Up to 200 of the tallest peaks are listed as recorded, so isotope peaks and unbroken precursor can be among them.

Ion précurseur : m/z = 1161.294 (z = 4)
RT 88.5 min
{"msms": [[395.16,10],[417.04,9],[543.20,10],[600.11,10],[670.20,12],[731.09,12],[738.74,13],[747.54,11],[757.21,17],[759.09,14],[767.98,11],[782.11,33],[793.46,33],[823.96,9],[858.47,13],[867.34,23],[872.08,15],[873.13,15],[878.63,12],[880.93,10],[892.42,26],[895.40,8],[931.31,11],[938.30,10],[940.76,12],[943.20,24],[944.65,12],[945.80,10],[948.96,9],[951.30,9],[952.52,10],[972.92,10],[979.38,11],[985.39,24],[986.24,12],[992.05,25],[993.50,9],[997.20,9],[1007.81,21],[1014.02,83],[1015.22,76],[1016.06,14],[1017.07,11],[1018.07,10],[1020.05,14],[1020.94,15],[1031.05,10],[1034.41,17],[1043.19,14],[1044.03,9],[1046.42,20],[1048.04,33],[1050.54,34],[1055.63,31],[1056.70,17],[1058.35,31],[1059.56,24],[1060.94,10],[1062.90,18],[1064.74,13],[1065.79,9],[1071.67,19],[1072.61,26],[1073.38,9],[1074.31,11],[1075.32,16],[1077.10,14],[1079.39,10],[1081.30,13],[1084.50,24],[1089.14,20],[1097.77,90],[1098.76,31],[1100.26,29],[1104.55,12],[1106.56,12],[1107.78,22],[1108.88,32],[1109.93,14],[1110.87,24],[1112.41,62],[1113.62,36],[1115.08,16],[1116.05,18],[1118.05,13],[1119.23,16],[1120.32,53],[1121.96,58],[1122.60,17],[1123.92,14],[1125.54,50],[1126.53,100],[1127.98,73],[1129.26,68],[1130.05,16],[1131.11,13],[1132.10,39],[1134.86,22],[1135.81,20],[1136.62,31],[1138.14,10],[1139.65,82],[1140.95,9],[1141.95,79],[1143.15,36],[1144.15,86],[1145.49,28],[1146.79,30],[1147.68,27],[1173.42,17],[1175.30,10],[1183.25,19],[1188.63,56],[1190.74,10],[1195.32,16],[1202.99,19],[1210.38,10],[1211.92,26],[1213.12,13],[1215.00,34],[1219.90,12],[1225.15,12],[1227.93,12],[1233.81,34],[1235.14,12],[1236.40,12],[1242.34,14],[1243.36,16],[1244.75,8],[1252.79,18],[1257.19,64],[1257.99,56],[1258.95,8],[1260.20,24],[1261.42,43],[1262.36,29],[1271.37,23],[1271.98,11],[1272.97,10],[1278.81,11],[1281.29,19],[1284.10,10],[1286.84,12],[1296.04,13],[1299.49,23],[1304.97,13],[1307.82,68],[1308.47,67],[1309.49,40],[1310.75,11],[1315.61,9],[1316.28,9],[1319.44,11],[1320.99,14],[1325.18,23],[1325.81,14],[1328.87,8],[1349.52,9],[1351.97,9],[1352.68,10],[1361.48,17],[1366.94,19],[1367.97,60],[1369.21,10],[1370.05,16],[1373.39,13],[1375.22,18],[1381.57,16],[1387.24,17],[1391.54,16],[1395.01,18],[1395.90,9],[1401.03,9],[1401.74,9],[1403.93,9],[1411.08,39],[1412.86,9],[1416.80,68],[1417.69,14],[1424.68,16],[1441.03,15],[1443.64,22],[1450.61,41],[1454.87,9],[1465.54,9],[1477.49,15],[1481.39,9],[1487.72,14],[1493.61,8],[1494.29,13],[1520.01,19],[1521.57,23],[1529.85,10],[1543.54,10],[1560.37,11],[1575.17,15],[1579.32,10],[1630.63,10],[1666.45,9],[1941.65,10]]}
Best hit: GLATFC[Carbamidomethyl]LDKEALKDEYDDLSDLTPAQQETLSDWDSQFTFK via the M+1 peak, probability 85%; or other, probability 15%
Modifications: carbamidomethylation on C6 | Molecular formula: C205H306N48O73S | Intensity explained: 8% | Measured neutral mass: 4641.147 Da (M+1 peak)
Marked peaks: 395.16 = y3, 782.11 = b14(2+), 1043.19 = b18(2+), 1058.35 = y8, 1127.98 = b30(3+), 1173.42 = y9, 1257.19 = b22(2+), 1307.82 = b23(2+), 1520.01 = b27(2+)

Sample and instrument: Digestion: trypsin. Fragmentation by CID. Fragments were measured at unit resolution, so match them within 0.5 m/z.